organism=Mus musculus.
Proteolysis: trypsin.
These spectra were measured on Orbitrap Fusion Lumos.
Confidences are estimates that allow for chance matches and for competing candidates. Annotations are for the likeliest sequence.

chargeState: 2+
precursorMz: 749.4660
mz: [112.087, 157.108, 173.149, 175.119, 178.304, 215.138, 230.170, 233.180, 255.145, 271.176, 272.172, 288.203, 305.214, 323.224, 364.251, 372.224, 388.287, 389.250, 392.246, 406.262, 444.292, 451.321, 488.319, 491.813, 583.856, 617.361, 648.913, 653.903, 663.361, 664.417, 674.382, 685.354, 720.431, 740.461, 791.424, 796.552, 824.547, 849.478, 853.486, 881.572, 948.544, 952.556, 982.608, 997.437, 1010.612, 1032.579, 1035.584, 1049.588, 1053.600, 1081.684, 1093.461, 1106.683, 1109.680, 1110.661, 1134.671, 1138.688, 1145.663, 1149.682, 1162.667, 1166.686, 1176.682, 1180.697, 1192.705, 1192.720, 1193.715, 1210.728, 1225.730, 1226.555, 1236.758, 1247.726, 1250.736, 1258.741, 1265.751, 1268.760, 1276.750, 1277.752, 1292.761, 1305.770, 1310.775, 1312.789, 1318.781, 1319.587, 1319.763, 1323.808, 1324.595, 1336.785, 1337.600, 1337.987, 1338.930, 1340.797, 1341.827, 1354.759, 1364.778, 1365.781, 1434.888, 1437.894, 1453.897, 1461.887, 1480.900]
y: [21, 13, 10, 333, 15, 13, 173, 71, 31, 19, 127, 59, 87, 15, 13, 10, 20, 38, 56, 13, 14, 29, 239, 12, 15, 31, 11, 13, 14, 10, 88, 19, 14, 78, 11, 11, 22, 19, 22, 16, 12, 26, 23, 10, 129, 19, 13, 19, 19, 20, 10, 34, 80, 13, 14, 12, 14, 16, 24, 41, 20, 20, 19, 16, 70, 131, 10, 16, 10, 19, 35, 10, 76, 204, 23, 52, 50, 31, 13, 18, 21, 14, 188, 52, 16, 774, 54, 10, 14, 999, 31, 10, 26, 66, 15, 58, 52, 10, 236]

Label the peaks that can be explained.
175.119 y1+, 488.319 y4+, 1210.728 b6+, 1010.612 b4+, 674.382 y6+, 305.214 cleaved tag, 1109.680 b5+, 740.461 precursor-H2O++, 288.203 y2+, 392.246 b1+, 1323.808 b7+, 389.250 y3+, 1106.683 y7+, 617.361 y5+, 824.547 b2+, 112.087 immonium R-NH3, 1081.684 a5+, 271.176 y2-NH3+, 1192.720 b6-H2O+, 881.572 b3+, 157.108 y1-H2O+, 364.251 a1+, 796.552 a2+, 372.224 y3-NH3+

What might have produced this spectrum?
1. [+304.2071]-SK[+304.2071]GEVTLR - 0.99

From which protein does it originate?
H-2 class I histocompatibility antigen, D-B alpha chain (H2-D1, P01899), residues 219 to 226 (not unique: other genes encoding it, 3).